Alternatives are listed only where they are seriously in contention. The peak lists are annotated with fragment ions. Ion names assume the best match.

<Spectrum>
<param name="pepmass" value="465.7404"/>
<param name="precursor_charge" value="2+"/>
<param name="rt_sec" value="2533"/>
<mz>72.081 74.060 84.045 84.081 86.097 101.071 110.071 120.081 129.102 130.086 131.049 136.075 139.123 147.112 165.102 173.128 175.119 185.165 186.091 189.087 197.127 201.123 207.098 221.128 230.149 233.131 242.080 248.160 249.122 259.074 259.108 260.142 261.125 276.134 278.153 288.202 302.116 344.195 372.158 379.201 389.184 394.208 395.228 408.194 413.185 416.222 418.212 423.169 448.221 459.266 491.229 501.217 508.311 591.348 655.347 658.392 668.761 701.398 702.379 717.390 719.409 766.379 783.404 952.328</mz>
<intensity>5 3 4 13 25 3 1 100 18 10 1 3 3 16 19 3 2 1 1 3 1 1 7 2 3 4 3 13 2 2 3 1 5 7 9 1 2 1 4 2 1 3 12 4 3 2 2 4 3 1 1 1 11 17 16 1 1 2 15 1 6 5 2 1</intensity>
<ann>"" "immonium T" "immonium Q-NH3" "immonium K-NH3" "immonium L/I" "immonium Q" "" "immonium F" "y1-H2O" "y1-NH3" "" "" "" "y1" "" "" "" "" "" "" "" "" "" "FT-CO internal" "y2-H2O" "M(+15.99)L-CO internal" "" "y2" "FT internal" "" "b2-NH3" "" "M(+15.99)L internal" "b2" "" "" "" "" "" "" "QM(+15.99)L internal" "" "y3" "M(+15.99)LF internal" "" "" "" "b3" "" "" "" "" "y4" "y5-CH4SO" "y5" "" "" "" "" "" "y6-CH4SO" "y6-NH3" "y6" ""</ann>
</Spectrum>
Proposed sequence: FQM(+15.99)LFTK, firm
Modified residues: oxidation on M3
Elemental formula: C44H67N9O11S
Calculated mass: 929.4681 Da
Matched intensity: 73%
Cleavages seen: 6 of 6
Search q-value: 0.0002
Observed mass: 929.466 Da

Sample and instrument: organism=Schistosoma mansoni. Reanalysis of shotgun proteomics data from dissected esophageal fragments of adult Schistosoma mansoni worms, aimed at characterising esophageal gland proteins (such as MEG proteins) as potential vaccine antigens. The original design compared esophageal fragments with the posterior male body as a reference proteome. The proteins were cleaved with trypsin. Measured on Q Exactive HF.